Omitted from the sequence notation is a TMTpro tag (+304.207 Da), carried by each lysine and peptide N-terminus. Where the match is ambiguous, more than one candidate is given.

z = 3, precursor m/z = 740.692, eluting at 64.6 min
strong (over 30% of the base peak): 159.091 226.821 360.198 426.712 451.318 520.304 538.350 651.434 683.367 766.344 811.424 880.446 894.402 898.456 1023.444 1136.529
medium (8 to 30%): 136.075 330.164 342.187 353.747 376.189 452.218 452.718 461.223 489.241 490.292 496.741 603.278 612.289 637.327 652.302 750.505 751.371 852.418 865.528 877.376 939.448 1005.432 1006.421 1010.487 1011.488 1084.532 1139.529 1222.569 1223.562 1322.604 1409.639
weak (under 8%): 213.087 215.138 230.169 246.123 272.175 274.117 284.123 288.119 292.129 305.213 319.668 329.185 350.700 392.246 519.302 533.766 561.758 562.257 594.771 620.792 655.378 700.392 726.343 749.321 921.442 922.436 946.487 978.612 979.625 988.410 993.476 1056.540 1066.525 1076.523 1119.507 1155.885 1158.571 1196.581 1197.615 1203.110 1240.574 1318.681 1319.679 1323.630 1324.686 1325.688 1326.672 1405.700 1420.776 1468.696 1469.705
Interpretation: SGAYQSWIEQNYEGRQ
Probability: 0.99
Other candidates: n/a
Explained intensity: 48%
Bond coverage: 12 of 15
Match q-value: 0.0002
Measured neutral mass: 2219.054 Da
Order not shown by the fragments: G2-A3, G14-Q16
Explained peaks: 136.075 (immonium Y); 159.091 (immonium W); 246.123 (int. SW-CO); 274.117 (int. SW); 292.129 (int. YQ); 305.213 (tag ion); 342.187 (y3-H2O); 360.198 (y3); 392.246 (b1); 489.241 (y4); 520.304 (b3); 652.302 (y5); 683.367 (b4); 749.321 (y6-NH3); 766.344 (y6); 811.424 (b5); 877.376 (y7-NH3); 880.446 (b6-H2O); 894.402 (y7); 898.456 (b6); 1005.432 (y8-H2O); 1006.421 (y8-NH3); 1023.444 (y8); 1056.540 (a7); 1066.525 (b7-H2O); 1084.532 (b7); 1119.507 (y9-NH3); 1136.529 (y9); 1197.615 (b8); 1322.604 (y10); 1326.672 (b9); 1409.639 (y11)
Further peaks fit a co-eluting peptide: GQM[+15.9949]NTSAETIDVLSK (3+, m/z 740.07): 451.318 (y1); 490.292 (b2); 538.350 (y2); 637.327 (b3); 651.434 (y3); 750.505 (y4); 751.371 (b4); 852.418 (b5); 865.528 (y5); 939.448 (b6); 978.612 (y6); 1010.487 (b7); 1139.529 (b8); 1240.574 (b9)

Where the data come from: The digestion used trypsin. Acquisition instrument: Orbitrap Fusion Lumos.